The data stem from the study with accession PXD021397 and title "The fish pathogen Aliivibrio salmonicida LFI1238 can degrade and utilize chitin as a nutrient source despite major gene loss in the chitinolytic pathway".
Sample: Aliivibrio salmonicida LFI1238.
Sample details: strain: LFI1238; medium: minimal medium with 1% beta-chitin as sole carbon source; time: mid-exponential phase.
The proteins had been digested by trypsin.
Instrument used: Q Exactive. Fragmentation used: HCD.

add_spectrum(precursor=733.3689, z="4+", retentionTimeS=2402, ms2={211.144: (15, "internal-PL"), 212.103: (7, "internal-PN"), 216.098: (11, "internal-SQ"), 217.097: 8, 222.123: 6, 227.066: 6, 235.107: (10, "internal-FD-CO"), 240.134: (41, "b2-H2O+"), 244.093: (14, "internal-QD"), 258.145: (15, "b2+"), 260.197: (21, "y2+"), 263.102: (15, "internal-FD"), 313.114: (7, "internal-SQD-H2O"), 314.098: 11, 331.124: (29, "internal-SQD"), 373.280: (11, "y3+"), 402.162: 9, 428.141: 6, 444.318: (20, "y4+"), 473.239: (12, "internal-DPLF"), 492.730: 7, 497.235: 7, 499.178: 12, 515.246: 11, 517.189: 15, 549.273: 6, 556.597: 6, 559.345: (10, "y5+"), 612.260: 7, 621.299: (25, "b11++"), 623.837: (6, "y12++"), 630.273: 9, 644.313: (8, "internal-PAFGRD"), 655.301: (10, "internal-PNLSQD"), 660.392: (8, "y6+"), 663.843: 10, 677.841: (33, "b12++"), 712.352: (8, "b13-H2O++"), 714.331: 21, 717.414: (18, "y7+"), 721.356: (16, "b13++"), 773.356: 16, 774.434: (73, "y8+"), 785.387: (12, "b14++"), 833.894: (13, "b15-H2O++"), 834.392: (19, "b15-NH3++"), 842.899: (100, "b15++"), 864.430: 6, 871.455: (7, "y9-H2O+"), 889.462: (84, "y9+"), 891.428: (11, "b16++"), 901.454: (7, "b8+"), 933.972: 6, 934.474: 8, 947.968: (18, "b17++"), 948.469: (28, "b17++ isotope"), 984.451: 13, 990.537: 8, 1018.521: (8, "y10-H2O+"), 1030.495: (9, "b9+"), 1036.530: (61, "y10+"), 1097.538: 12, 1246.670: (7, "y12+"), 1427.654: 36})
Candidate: KEPAFGRDEPNLSQDPLFDGGTDAILK
ID confidence: very strong
Calculated monoisotopic mass: 2929.4458 Da; Explained intensity: 76%; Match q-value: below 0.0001; From protein: Cell division protein ZipA (zipA, B6EJQ7); Precursor neutral mass: 2929.446 Da; Order not shown by the fragments: K1-E2, P3-D8, P10-N11, L26-K27